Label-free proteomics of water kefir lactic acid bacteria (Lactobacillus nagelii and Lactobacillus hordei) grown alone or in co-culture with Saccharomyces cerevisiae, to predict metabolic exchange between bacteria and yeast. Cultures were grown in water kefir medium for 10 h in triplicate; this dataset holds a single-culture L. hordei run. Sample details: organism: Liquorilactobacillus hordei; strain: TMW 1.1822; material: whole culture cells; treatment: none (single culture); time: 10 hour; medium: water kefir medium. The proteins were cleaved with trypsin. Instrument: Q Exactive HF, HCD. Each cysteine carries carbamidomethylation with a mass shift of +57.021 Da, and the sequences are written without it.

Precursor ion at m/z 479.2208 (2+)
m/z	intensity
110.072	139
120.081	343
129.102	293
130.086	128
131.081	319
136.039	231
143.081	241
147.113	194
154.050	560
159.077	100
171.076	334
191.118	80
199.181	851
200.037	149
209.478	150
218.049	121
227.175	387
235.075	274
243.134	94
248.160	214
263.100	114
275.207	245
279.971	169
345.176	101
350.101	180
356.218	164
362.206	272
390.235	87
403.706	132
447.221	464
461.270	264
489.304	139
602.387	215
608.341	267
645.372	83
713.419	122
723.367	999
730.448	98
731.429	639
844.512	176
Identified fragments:
* 147.11 = y1
* 248.16 = y2
* 362.21 = y3
* 461.27 = y4
* 608.34 = y5
* 723.37 = y6
* 235.08 = b2
* 350.10 = b3
* 129.10 = y1-H2O
* 130.09 = y1-NH3
* 345.18 = y3-NH3
* 171.08 = b2-CH4SO
* 447.22 = precursor-CH4SO(2+)
* 120.08 = imm. F
Top candidate: SM[+15.9949]DFVNTK
Conf.: 0.99
Lower-ranked matches: none found
PTMs: oxidation on M2 | Monoisotopic mass: 956.4273 Da | Cleavages seen: 6 of 7 | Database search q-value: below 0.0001 | Residues whose order the peaks leave open: S1-M2
Looks chimeric with: LLEIVDKK [z=2] - b2 227.18, y2 275.21, b3 356.22, y3 390.24, y4 489.30, y5 602.39, y6 731.43, y7 844.51